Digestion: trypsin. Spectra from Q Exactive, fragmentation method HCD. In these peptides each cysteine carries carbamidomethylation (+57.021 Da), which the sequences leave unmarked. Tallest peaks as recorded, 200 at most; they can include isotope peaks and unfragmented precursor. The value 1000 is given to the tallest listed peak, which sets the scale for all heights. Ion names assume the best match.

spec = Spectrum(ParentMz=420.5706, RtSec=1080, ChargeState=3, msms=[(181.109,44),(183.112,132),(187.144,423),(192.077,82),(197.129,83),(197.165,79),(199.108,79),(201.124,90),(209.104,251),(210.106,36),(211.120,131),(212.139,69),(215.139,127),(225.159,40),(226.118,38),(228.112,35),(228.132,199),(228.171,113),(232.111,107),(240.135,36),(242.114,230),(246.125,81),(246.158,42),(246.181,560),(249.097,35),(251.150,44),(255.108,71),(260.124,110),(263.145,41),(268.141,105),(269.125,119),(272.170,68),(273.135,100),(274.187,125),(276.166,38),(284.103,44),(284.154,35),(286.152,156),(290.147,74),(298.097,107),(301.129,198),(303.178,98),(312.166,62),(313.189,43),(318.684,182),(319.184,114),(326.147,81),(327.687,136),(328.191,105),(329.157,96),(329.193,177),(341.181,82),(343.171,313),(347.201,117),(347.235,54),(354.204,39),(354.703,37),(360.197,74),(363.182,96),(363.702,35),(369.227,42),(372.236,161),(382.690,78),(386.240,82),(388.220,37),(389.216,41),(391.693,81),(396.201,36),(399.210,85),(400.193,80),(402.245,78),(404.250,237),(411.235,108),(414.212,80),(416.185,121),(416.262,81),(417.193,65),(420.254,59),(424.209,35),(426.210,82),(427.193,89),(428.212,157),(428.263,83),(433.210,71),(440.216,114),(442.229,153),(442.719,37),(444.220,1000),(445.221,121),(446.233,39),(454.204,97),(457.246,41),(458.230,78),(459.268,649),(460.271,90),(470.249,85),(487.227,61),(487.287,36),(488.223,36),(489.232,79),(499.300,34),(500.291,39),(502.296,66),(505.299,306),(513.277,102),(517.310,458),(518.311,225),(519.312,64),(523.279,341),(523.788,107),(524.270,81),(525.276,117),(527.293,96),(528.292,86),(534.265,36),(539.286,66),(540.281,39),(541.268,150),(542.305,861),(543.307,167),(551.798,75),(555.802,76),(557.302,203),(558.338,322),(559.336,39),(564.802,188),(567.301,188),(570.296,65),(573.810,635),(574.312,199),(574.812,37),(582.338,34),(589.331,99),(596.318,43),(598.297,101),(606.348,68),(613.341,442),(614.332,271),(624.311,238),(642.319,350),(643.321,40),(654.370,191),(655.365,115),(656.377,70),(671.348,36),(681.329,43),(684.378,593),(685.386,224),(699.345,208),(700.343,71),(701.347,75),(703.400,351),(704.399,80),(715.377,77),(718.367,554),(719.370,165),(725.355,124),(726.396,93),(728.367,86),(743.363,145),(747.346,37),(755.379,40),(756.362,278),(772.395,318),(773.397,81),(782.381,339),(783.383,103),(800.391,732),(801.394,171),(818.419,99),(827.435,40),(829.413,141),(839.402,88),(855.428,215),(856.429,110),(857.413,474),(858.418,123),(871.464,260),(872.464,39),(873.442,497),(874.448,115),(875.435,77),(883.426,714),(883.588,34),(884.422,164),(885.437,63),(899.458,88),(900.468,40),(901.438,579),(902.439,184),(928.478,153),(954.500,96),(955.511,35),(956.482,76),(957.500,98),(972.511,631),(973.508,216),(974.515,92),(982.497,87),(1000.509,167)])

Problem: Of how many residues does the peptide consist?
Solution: It has 12 residues.

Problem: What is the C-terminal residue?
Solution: Lysine, i.e. K.

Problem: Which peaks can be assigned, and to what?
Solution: 246.181 [y2] | 347.235 [y3] | 404.250 [y4] | 505.299 [y5] | 606.348 [y6] | 703.400 [y7] | 818.419 [y8] | 523.279 [y10²⁺] | 573.810 [y11²⁺] | 215.139 [b2] | 557.302 [b5] | 327.687 [b6²⁺] | 457.246 [b9²⁺] | 228.171 [y2-H2O] | 386.240 [y4-H2O] | 487.287 [y5-H2O] | 957.500 [y9-NH3] | 564.802 [y11-H2O²⁺] | 197.129 [b2-H2O] | 539.286 [b5-H2O] | 540.281 [b5-NH3] | 187.144 [a2] | 328.191 [b6²⁺ 13C] | 574.312 [y11²⁺ 13C] | 574.812 [y11²⁺ 13C2] | 704.399 [y7 13C]

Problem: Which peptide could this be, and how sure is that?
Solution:
1. ITARDPTTGTVK - 0.99
Probably mixed in: GVAAGGPGVR/2 at m/z 420.74, with 274.187 [y2] | 428.263 [y4] | 542.305 [y6] | 613.341 [y7] | 684.378 [y8]